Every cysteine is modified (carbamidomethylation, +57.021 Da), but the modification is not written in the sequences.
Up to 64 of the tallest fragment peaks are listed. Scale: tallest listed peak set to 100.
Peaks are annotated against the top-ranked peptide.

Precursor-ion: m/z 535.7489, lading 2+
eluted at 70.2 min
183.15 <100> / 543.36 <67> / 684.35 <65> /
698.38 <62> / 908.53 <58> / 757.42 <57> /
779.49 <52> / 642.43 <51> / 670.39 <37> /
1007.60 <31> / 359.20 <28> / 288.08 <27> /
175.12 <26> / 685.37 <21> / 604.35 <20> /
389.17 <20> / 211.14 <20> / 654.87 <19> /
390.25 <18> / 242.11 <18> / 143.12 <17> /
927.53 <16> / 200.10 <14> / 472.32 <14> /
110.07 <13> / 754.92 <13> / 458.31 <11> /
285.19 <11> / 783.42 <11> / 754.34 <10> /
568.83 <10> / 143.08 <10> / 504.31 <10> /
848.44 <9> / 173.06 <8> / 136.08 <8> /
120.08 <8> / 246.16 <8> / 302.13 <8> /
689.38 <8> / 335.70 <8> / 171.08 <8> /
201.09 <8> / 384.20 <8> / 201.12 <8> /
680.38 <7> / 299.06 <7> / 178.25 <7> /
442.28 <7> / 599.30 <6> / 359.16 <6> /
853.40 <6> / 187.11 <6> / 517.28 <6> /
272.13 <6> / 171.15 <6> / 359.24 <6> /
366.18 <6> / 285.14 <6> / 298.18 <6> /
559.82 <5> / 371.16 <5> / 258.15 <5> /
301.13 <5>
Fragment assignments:
175.12 y1 +R
684.35 y5
783.42 y6 +V
173.06 b2 +DG
288.08 b3 +D
120.08 imm F
Rank 1: DGDVFFNTR
ID confidence: highly likely
Modifications: none
Formula: C47H67N13O16
Precursor error: +0.3 ppm
Explained intensity: 12%
Protein's organism: Moorella thermoacetica
Likely co-fragmented peptide: PISTAEVEHVALLAR, 3+, precursor 535.97. Ions: b2 211.14, y2 246.16, b3 298.18, y3 359.24, y4 472.32, y5 543.36, b6 599.30, y6 642.43, y7 779.49, y8 908.53, y9 1007.60

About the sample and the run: The sample was taken from Moorella thermoacetica ATCC 39073. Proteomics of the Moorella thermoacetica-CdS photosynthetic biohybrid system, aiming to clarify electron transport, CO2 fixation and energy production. Recorded for this sample: strain: ATCC 39073. Proteins were digested with trypsin. Acquisition details: instrument Orbitrap Fusion Lumos, fragmentation HCD.